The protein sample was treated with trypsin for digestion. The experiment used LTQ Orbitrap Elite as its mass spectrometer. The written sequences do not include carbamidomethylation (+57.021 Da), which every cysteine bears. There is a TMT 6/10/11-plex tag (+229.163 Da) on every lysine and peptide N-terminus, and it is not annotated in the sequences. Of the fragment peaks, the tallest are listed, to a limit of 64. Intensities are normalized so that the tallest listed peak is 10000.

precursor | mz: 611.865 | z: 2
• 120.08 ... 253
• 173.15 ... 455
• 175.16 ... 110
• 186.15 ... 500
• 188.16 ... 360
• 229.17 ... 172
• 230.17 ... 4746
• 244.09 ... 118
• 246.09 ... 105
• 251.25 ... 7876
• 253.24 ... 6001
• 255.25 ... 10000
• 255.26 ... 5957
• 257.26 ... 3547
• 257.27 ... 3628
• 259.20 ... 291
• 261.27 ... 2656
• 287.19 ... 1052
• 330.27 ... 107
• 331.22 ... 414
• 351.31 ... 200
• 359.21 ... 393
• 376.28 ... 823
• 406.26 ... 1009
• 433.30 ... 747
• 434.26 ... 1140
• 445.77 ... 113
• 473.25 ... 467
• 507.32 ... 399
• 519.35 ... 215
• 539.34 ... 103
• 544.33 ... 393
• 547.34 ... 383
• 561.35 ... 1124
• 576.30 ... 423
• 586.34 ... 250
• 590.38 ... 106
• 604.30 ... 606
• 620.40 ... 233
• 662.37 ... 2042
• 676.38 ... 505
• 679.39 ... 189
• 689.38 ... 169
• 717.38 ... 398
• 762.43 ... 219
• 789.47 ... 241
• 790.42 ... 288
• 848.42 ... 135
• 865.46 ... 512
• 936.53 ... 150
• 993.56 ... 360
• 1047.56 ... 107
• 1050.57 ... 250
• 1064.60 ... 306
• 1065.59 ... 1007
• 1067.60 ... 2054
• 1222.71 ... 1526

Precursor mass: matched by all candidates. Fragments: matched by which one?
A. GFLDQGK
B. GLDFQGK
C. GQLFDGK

Chosen: A (GFLDQGK).

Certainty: 99%
Annotation:
- immonium F, 120.08
- whole tag, 230.17
- a1, 259.20
- b1, 287.19
- y1, 376.28
- a2, 406.26
- y2, 433.30
- b2, 434.26
- a3, 519.35
- y3-NH3, 544.33
- b3, 547.34
- y3, 561.35
- b4, 662.37
- y4, 676.38
- a5, 762.43
- y5, 789.47
- b5, 790.42